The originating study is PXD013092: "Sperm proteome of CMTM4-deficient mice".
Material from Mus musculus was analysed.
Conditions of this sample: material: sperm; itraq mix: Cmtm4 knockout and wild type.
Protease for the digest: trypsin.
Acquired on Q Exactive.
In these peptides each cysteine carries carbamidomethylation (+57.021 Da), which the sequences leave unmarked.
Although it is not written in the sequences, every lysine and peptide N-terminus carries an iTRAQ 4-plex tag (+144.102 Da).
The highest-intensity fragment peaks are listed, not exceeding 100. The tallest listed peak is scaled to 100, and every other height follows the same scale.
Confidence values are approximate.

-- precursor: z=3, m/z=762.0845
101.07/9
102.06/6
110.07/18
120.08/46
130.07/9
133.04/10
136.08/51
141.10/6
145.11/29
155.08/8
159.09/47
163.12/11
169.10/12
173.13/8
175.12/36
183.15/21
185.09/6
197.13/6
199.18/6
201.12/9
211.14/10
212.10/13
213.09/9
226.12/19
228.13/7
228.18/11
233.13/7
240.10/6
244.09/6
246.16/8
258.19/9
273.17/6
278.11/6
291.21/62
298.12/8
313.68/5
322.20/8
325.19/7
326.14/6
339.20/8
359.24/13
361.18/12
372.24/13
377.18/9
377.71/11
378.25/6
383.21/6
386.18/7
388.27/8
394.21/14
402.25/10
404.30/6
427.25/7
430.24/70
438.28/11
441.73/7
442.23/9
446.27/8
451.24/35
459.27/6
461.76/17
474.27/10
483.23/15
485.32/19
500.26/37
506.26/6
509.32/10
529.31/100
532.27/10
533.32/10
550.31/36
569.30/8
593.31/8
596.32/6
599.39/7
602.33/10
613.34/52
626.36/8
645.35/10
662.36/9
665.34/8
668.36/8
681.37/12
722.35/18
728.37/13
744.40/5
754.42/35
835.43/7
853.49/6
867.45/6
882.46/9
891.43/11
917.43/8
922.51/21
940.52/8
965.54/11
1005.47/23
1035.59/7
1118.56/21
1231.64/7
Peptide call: GLDVPQVSLIINYDLPNNR
Assignment confidence: 99%
Monoisotopic mass: 2283.2345 Da
Cleavages seen: 14 of 18
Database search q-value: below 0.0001
Observed mass: 2283.232 Da
Residues the ladder does not order: G1-D3, P16-N18
Peaks accounted for:
ion	m/z
immonium Q	101.07
immonium Y	136.08
intact tag	145.11
y1	175.12
int(VPQ)	325.19
int(PNN)	326.14
y3-NH3	386.18
a3	402.25
b3	430.24
y4-NH3	483.23
y4	500.26
b4	529.31
y5-NH3	596.32
y5	613.34
b5	626.36
y6	728.37
b6	754.42
b7	853.49
y7	891.43
b8-H2O	922.51
b8	940.52
y8	1005.47
b9-H2O	1035.59
y9	1118.56
y10	1231.64